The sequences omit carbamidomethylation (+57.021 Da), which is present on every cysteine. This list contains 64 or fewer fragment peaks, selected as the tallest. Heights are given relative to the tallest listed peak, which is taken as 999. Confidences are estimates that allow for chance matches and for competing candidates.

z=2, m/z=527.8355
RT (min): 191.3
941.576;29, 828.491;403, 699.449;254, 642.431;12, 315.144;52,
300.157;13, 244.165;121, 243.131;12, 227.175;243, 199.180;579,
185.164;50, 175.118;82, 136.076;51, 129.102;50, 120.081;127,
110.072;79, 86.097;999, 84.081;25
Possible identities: {"LLEGLGALIR": 0.99}
Molecular formula: C48H87N13O13; Bond coverage: 5 of 9; Order taken from the database: L5-I9
Fragment matches: 86.097 -> Imm-L/I, 175.118 -> y_1, 199.180 -> a_2, 227.175 -> b_2, 243.131 -> internal LE, 300.157 -> internal LEG, 642.431 -> y_6, 699.449 -> y_7, 828.491 -> y_8, 941.576 -> y_9

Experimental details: organism=Pseudomonas putida KT2440. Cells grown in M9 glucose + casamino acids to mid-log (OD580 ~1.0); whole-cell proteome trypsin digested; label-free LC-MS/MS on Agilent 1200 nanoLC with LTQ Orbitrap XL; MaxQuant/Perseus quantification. The sample was digested using trypsin. The instrument used was LTQ Orbitrap XL.